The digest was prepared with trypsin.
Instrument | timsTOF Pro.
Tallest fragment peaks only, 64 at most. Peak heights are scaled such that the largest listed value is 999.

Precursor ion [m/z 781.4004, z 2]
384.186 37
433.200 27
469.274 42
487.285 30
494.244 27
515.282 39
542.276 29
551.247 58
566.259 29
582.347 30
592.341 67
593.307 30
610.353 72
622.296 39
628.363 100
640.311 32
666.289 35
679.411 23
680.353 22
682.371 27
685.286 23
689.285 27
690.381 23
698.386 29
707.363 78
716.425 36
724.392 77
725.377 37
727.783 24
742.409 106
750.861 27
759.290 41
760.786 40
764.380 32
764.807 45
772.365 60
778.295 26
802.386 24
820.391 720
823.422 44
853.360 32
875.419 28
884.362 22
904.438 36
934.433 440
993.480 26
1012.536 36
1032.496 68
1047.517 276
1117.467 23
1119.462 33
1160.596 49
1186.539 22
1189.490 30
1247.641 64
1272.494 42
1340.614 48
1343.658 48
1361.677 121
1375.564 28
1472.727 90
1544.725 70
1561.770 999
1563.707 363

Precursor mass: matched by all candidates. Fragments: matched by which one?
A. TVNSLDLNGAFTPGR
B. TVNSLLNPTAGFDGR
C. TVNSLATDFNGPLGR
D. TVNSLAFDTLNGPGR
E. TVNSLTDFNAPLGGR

B
Matched b and y ions stand at 5 for A, 12 for B, 6 for C, 5 for D and 5 for E.

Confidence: 0.99
Identified fragments:
* 384.186 = b4-H2O
* 487.285 = a5
* 494.244 = y4
* 515.282 = b5
* 551.247 = y5
* 610.353 = b6-H2O
* 622.296 = y6
* 628.363 = b6
* 724.392 = b7-H2O
* 725.377 = b7-NH3
* 742.409 = b7
* 802.386 = y8-H2O
* 820.391 = y8
* 934.433 = y9
* 1047.517 = y10
* 1160.596 = y11
* 1247.641 = y12
* 1343.658 = y13-H2O
* 1361.677 = y13